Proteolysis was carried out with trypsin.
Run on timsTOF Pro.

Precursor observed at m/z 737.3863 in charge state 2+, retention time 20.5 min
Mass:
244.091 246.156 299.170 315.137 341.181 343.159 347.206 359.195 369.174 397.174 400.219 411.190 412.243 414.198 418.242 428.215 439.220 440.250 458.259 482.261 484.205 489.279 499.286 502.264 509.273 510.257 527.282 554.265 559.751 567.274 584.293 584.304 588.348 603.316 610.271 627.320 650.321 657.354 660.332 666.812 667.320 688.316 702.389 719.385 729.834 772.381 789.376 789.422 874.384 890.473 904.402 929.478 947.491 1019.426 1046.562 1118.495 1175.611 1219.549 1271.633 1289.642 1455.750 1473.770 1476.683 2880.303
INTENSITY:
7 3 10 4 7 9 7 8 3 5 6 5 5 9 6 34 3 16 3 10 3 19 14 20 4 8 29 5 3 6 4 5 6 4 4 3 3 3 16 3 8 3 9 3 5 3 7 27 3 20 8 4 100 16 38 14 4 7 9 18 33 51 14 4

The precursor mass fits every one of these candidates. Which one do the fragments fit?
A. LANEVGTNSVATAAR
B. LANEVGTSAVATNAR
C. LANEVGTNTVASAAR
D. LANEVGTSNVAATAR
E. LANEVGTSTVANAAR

LANEVGTSNVAATAR, option D.

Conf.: 99%
Ions assigned: 246.156 [y(2)] | 347.206 [y(3)] | 418.242 [y(4)] | 489.279 [y(5)] | 588.348 [y(6)] | 702.389 [y(7)] | 789.422 [y(8)] | 890.473 [y(9)] | 947.491 [y(10)] | 1046.562 [y(11)] | 1175.611 [y(12)] | 1289.642 [y(13)] | 299.170 [b(3)] | 428.215 [b(4)] | 527.282 [b(5)] | 584.304 [b(6)] | 772.381 [b(8)] | 929.478 [y(10)-H2O] | 1271.633 [y(13)-H2O] | 411.190 [b(4)-NH3] | 509.273 [b(5)-H2O] | 510.257 [b(5)-NH3] | 567.274 [b(6)-NH3] | 400.219 [a(4)] | 499.286 [a(5)] | 1473.770 [prec] | 343.159 [internal NEV] | 414.198 [internal ANEV]